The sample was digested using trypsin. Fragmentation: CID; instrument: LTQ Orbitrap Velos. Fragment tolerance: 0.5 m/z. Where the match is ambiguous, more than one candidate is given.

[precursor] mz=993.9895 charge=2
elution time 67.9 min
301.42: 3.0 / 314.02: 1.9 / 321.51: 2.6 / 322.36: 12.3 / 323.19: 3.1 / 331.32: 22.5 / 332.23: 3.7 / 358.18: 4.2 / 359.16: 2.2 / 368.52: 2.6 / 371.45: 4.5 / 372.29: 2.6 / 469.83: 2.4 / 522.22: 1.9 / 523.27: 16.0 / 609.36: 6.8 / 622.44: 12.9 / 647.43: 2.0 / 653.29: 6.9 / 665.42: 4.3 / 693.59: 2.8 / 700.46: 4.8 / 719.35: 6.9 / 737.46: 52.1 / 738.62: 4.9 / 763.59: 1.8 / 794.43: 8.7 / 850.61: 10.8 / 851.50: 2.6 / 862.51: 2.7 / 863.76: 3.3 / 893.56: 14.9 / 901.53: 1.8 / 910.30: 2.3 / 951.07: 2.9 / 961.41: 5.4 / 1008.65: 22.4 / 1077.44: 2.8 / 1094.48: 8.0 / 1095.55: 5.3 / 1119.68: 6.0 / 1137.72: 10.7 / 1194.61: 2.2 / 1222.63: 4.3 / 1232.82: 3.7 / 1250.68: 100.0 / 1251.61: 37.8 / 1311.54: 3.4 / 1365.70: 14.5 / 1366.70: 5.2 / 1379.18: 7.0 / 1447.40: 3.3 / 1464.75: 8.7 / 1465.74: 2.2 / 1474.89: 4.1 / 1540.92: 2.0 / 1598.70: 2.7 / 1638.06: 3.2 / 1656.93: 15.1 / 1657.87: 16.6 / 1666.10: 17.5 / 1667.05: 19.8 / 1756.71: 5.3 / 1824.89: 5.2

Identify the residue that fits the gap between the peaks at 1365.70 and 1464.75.
Gap of 99.05 observed, consistent with residue mass 99.07 for valine (V).

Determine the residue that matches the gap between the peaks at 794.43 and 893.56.
The distance between the peaks is 99.13, which fits the residue mass of valine (V), 99.07.

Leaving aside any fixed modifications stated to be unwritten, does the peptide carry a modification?
Yes, the peptide carries an iTRAQ 8-plex tag on the N-terminus and dioxidation on W1.

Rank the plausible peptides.
  (+304.21)-W(+31.99)VDGVDEIQYDVGR: 0.90

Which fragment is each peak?
331.32 -> y3 | 523.27 -> b1 | 609.36 -> y5 | 622.44 -> b2 | 737.46 -> y6 or b3 | 794.43 -> b4 | 850.61 -> y7 | 851.50 -> y7 iso1 | 893.56 -> b5 | 1008.65 -> b6 | 1094.48 -> y9 | 1095.55 -> y9 iso1 | 1119.68 -> b7-H2O | 1137.72 -> b7 | 1222.63 -> a8 | 1250.68 -> y11 | 1251.61 -> y11 iso1 | 1365.70 -> y12 | 1366.70 -> y12 iso1 | 1464.75 -> y13 | 1465.74 -> y13 iso1 | 1656.93 -> b11 | 1657.87 -> b11 iso1

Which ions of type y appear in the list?
y3, y5, y7, y9, y11, y12 and y13.